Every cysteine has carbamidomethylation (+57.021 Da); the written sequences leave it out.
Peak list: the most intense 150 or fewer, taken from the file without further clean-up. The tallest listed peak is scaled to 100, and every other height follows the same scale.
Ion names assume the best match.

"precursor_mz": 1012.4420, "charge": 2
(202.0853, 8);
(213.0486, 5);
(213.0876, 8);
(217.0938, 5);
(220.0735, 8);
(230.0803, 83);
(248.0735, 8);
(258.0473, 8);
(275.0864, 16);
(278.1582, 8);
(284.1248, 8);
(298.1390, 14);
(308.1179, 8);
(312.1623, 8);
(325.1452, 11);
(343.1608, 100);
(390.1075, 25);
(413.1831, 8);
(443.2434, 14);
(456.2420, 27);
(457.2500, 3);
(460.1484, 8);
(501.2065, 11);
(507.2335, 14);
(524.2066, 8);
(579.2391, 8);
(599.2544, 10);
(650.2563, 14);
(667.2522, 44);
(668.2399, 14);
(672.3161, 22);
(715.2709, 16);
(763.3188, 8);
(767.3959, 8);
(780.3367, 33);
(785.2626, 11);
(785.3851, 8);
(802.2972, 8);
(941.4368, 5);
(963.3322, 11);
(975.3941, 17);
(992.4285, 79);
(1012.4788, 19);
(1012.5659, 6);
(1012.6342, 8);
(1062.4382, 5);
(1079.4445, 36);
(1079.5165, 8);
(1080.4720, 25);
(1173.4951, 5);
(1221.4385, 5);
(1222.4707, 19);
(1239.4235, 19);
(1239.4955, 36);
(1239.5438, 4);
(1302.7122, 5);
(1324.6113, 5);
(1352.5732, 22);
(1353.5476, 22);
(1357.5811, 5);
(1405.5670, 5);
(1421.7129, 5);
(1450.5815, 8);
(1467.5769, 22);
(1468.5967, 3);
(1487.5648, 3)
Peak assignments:
343.16,b3
230.08,b2
992.43,y8
667.25,y5
1079.44,y9
1239.50,y10
780.34,y6
456.24,b4
390.11,int. CND
1352.57,y11
1467.58,y12
672.32,b6
1222.47,y10-NH3
975.39,y8-NH3
715.27,int. PDICND
325.15,b3-H2O
202.09,a2
213.09,int. PD
278.16,y2
460.15,int. CSPD
763.32,y6-NH3
767.40,b7-H2O
1450.58,y12-NH3
213.05,b2-NH3
1062.44,y9-NH3
457.25,b4 iso1
Peptide: NDIITDICSPDICNDMK
Estimated confidence: 99%
Alternative assignments: none found
Modified residues: only the fixed ones
Matched intensity: 63%
Observed mass: 2022.869 Da
Residues the ladder does not order: N1-D2, P10-D11, C13-D15, M16-K17

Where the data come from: This sample is of Oncorhynchus mykiss origin. Rainbow trout were bath-exposed to Yersinia ruckeri biotype 1 (CSF007-82) or biotype 2 (A7959-11), or mock-exposed to sterile broth, and the posterior intestinal mucosa was sampled to profile proteome changes. Pools of three fish form three biological replicates per group; these runs are the information-dependent acquisition runs at 3 days post exposure. Sample conditions: material: posterior intestinal mucosa; treatment: mock exposure (sterile tryptic soya broth); time: 3 days post exposure; extract: FASP tryptic digest. The peptides result from digestion with trypsin. Instrument | TripleTOF 5600.